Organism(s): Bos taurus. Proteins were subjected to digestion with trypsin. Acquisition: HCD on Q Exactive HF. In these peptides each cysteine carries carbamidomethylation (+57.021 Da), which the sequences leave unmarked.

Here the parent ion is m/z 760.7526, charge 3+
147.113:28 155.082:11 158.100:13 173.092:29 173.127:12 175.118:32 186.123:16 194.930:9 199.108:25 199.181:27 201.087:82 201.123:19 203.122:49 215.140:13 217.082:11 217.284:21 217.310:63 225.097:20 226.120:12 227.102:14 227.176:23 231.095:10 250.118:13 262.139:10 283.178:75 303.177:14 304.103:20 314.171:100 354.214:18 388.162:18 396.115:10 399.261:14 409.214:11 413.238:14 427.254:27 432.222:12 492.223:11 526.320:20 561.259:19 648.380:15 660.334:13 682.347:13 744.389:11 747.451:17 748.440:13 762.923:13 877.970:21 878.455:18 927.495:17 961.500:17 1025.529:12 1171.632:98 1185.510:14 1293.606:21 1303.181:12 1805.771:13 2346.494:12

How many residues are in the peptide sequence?
The peptide has 21 residues.

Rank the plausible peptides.
1. AELLVTEAPGKPITVTVEEQR, 99%

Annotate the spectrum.
y1 = 175.118; y2 = 303.177; y3 = 432.222; y4 = 561.259; y5 = 660.334; y8 = 961.500; y10 = 1171.632; y14^2 = 762.923; y16^2 = 877.970; y17^2 = 927.495; b2 = 201.087; b3 = 314.171; b4 = 427.254; b5 = 526.320; a2 = 173.092; a4 = 399.261; int. APG = 226.120; int. PGK = 283.178; int. APGK = 354.214

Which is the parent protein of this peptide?
Basement membrane-specific heparan sulfate proteoglycan core protein (HSPG2, A0AAA9TDR0), residues 1761 to 1781.